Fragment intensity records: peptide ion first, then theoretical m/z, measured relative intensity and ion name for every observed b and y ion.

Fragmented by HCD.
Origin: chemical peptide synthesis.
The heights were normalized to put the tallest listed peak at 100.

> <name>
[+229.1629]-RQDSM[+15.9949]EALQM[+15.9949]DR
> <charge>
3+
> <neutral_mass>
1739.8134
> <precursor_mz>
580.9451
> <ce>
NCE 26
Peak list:
175.119 | 35 "y1"
193.639 | 1 "b1²⁺"
290.146 | 2 "y2"
315.182 | 100 "b3²⁺"
339.666 | 2 "y5²⁺"
358.698 | 5 "b4²⁺"
432.216 | 6 "b5²⁺"
437.181 | 2 "y3"
496.737 | 18 "b6²⁺"
532.256 | 10 "b7²⁺"
565.240 | 10 "y4"
588.798 | 12 "b8²⁺"
629.357 | 1 "b3"
652.827 | 12 "b9²⁺"
678.324 | 9 "y5"
726.345 | 6 "b10²⁺"
749.361 | 10 "y6"
783.858 | 36 "b11²⁺"
878.404 | 5 "y7"
1025.439 | 1 "y8"
1112.471 | 21 "y9"
END

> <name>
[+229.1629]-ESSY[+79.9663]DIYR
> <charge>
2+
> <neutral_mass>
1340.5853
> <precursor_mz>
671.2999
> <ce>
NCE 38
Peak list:
175.119 | 88 "y1"
338.182 | 27 "y2"
359.213 | 31 "b1"
446.245 | 11 "b2"
451.266 | 81 "y3"
533.277 | 11 "b3"
566.293 | 2 "y4"
776.307 | 7 "b4"
809.323 | 4 "y5"
891.333 | 100 "b5"
896.355 | 4 "y6"
983.387 | 22 "y7"
1004.418 | 26 "b6"
END

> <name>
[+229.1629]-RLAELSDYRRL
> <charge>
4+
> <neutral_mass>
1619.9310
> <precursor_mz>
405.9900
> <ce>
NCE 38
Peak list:
132.102 | 1 "y1"
193.639 | 6 "b1²⁺"
222.656 | 1 "y3²⁺"
250.181 | 1 "b2²⁺"
285.700 | 3 "b3²⁺"
288.203 | 5 "y2"
304.187 | 100 "y4²⁺"
350.221 | 35 "b4²⁺"
386.271 | 2 "b1"
405.217 | 6 "y6²⁺"
406.763 | 8 "b5²⁺"
450.279 | 8 "b6²⁺"
461.759 | 4 "y7²⁺"
507.793 | 41 "b7²⁺"
526.280 | 3 "y8²⁺"
561.799 | 3 "y9²⁺"
618.341 | 2 "y10²⁺"
699.435 | 4 "b4"
812.519 | 1 "b5"
END

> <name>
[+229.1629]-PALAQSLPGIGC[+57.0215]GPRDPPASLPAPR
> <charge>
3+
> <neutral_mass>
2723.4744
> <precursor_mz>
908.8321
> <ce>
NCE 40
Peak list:
175.119 | 10 "y1"
272.172 | 6 "y2"
343.209 | 1 "y3"
398.260 | 20 "b2"
440.262 | 9 "y4"
453.264 | 2 "y9²⁺"
511.344 | 16 "b3"
553.346 | 2 "y5"
582.381 | 12 "b4"
640.378 | 3 "y6"
710.440 | 9 "b5"
797.472 | 13 "b6"
808.468 | 3 "y8"
905.520 | 100 "y9"
907.970 | 4 "y18²⁺"
910.488 | 13 "b16²⁺"
1008.028 | 3 "y20²⁺"
1020.547 | 3 "y10"
1064.630 | 3 "b9"
1086.575 | 6 "b20²⁺"
1107.576 | 7 "y22²⁺"
1199.637 | 2 "y24²⁺"
1275.689 | 3 "b24²⁺"
END

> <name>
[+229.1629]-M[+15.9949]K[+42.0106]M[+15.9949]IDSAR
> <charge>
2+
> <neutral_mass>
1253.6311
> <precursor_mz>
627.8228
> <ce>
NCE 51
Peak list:
175.119 | 55 "y1"
246.156 | 10 "y2"
333.188 | 100 "y3"
377.206 | 3 "b1"
404.219 | 2 "b4²⁺"
448.215 | 21 "y4"
547.311 | 2 "b2"
561.299 | 3 "y5"
END

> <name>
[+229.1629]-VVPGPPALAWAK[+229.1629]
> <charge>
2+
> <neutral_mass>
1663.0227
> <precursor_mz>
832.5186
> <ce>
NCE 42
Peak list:
329.239 | 100 "b1"
376.276 | 21 "y1"
428.307 | 40 "b2"
447.313 | 16 "y2"
541.832 | 7 "y8²⁺"
582.381 | 7 "b4"
633.392 | 16 "y3"
668.403 | 2 "y11²⁺"
704.429 | 12 "y4"
817.513 | 4 "y5"
847.524 | 2 "b7"
888.550 | 2 "y6"
960.608 | 1 "b8"
985.603 | 5 "y7"
1082.656 | 6 "y8"
1139.677 | 2 "y9"
1236.730 | 7 "y10"
END

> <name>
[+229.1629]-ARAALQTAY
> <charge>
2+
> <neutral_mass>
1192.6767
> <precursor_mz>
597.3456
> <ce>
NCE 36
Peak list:
182.081 | 44 "y1"
253.118 | 20 "y2"
300.195 | 9 "b4²⁺"
301.207 | 3 "b1"
354.166 | 2 "y3"
356.737 | 16 "b5²⁺"
420.766 | 99 "b6²⁺"
471.290 | 100 "b7²⁺"
506.809 | 55 "b8²⁺"
528.346 | 2 "b3"
599.383 | 6 "b4"
712.467 | 14 "b5"
840.525 | 19 "b6"
893.484 | 1 "y8"
941.573 | 8 "b7"
1012.610 | 5 "b8"
END

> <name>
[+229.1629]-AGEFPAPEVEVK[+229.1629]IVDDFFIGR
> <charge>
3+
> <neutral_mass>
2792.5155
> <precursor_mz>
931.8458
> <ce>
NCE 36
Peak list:
120.081 | 17 "imm. F"
175.119 | 26 "y1"
232.140 | 13 "y2"
301.207 | 20 "b1"
345.224 | 5 "y3"
358.229 | 13 "b2"
487.271 | 87 "b3"
492.293 | 7 "y4"
634.340 | 89 "b4"
639.361 | 100 "y5"
719.916 | 10 "y10²⁺"
731.393 | 13 "b5"
754.388 | 73 "y6"
769.451 | 26 "y11²⁺"
802.430 | 69 "b6"
833.972 | 10 "y12²⁺"
856.985 | 33 "b12²⁺"
869.415 | 18 "y7"
883.506 | 15 "y13²⁺"
913.527 | 15 "b13²⁺"
963.061 | 9 "b14²⁺"
968.484 | 25 "y8"
996.554 | 47 "y15²⁺"
1020.575 | 31 "b15²⁺"
1028.525 | 26 "b8"
1032.072 | 6 "y16²⁺"
1078.088 | 49 "b16²⁺"
1080.599 | 44 "y17²⁺"
1081.568 | 43 "y9"
1127.593 | 9 "b9"
1151.622 | 12 "b17²⁺"
1154.133 | 15 "y18²⁺"
1225.156 | 10 "b18²⁺"
1247.165 | 11 "y20²⁺"
1256.636 | 16 "b10"
1281.698 | 5 "b19²⁺"
1310.209 | 7 "b20²⁺"
1355.704 | 8 "b11"
1438.826 | 9 "y10"
1537.894 | 8 "y11"
END

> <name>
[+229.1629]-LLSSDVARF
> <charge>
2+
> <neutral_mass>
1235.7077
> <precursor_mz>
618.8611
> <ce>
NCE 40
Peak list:
166.086 | 8 "y1"
322.187 | 7 "y2"
343.254 | 67 "b1"
393.224 | 5 "y3"
456.338 | 29 "b2"
492.293 | 71 "y4"
543.370 | 14 "b3"
630.402 | 7 "b4"
694.352 | 3 "y6"
745.429 | 100 "b5"
781.384 | 9 "y7"
844.498 | 13 "b6"
894.468 | 9 "y8"
915.535 | 10 "b7"
END

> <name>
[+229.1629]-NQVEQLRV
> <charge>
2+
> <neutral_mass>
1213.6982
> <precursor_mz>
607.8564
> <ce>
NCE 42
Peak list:
258.169 | 4 "y4²⁺"
274.187 | 13 "y2"
344.213 | 46 "b1"
387.271 | 8 "y3"
472.272 | 100 "b2"
515.330 | 26 "y4"
549.317 | 12 "b7²⁺"
571.340 | 65 "b3"
644.373 | 18 "y5"
700.383 | 76 "b4"
743.441 | 10 "y6"
828.441 | 42 "b5"
871.500 | 10 "y7"
941.525 | 13 "b6"
END